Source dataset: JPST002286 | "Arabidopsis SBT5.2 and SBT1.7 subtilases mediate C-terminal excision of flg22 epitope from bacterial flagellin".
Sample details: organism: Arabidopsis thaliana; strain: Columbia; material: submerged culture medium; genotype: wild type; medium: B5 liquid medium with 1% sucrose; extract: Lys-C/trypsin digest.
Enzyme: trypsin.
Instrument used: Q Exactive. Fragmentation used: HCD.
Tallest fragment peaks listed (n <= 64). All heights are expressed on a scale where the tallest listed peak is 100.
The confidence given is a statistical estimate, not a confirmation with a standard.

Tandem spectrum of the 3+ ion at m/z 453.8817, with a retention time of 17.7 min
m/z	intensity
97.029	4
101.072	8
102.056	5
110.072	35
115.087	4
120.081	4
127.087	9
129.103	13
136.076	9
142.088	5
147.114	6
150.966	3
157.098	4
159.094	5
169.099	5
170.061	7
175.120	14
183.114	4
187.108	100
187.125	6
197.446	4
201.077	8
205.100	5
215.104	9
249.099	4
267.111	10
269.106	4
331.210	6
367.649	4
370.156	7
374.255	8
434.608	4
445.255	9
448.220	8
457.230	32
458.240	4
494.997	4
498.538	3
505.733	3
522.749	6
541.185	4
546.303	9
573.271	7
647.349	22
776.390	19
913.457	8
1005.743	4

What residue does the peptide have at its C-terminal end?
R, that is, arginine.

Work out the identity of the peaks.
y(1) +R (175.120); y(3) +GV (331.210); y(4) +N (445.255); y(5) +T (546.303); y(6) +T (647.349); y(7) +E (776.390); y(8) +H (913.457); y(8)^2+ (457.230); y(9)^2+ +M (522.749); y(10)^2+ +T (573.271); b(2) +DV (215.104); y(8)-18^2+ (448.220); a(2) (187.108); internal-GV-28 (129.103); internal-GV (157.098); internal-HE-18 (249.099); internal-HE (267.111); internal-MH (269.106); internal-TMH (370.156); imm E (102.056); imm H (110.072)

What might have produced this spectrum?
DVTMHETTNGVR, probability 0.99

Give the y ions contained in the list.
y1, y3, y4, y5, y6, y7, y8, y9 and y10.

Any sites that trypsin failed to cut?
None present.

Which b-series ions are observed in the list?
b2.

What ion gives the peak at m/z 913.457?
The peak at m/z 913.457 is assigned to y(8), which represents the last 8 residues (HETTNGVR), charge 1+.